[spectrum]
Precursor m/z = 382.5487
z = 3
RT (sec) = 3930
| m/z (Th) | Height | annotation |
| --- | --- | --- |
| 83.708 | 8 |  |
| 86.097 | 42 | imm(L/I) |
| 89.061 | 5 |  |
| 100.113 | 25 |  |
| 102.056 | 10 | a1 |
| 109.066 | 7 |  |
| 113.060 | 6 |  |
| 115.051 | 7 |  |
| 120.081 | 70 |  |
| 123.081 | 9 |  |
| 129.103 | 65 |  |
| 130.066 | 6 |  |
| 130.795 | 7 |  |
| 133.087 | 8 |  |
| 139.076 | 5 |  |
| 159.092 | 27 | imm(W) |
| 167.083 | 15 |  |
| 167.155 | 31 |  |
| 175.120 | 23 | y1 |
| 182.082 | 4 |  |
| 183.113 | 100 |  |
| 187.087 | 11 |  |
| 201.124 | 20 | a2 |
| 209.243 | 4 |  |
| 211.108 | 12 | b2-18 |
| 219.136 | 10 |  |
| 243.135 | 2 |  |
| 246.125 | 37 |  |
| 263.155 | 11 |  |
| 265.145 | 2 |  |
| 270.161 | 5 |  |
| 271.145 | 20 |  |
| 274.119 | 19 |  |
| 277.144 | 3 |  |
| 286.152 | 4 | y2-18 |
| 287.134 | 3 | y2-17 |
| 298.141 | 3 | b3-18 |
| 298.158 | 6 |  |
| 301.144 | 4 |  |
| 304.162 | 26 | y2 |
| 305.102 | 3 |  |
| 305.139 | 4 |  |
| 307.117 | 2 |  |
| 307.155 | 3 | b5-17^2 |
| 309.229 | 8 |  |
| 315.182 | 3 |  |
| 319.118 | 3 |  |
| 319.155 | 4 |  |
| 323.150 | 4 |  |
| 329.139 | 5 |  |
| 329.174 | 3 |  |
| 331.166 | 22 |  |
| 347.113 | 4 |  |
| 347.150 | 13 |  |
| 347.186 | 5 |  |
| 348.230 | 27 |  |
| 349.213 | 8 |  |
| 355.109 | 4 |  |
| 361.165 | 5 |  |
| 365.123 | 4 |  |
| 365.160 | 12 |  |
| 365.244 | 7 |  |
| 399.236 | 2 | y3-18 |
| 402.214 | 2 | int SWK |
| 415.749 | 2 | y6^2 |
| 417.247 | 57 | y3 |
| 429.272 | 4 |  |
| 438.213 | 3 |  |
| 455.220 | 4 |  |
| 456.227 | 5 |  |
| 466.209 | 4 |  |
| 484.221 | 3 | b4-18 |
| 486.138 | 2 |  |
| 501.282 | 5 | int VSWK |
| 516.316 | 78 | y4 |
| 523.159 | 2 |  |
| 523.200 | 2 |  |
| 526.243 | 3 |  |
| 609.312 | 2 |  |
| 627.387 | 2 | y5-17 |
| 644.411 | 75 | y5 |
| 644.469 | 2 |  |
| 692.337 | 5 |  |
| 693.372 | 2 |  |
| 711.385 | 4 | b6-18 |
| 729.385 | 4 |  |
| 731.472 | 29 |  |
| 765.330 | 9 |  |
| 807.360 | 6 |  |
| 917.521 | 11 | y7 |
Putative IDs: {"EVSWKVLER": "99%"}
Elemental formula: C52H84N14O15 | Calculated monoisotopic mass: 1144.6241 Da | Share of listed intensity explained: 36% | Bond coverage: 7 of 8 | Source protein: Phosphorylase b kinase regulatory subunit beta (PHKB, Q93100) | Position in protein: 10-18 | Taxon: Homo sapiens | Order not fixed by the main ion series: E1-V2

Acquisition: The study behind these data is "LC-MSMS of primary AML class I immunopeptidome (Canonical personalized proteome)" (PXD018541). The sample originates from Homo sapiens. Recorded for this sample: material: leukemic blasts; clinical group: acute myeloid leukemia; extract: MHC class I peptides. The workflow contained no protease digestion step. The mass spectrometer used for acquisition was Q Exactive HF.